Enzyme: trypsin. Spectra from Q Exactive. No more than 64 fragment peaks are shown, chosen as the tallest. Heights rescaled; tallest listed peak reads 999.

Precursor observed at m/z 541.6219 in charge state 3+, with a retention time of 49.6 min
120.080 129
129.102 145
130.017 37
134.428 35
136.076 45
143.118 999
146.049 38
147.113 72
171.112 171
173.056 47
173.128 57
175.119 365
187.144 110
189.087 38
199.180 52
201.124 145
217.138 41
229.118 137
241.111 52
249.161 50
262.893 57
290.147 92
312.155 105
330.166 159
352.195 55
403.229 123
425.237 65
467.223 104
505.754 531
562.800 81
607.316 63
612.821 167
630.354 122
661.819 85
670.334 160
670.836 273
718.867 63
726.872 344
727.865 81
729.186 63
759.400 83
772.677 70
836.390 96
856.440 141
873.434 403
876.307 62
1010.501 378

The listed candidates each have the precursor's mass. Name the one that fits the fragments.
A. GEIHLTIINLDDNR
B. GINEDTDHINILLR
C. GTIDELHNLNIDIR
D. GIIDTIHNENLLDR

D = GIIDTIHNENLLDR. Ion matches (b and y): 1 for A, 3 for B, 3 for C and 12 for D.

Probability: 99%
Explained peaks:
- y1, 175.119
- y2, 290.147
- y3, 403.229
- y5, 630.354
- y6, 759.400
- y7, 873.434
- y8, 1010.501
- y8++, 505.754
- y10++, 612.821
- y11++, 670.334
- y12++, 726.872
- b2, 171.112
- y11-NH3++, 661.819
- a2, 143.118
- internal ID-CO, 201.124
- internal ID, 229.118
- internal IDT-H2O, 312.155
- internal IDT, 330.166
- internal TIH, 352.195
- internal DTIH, 467.223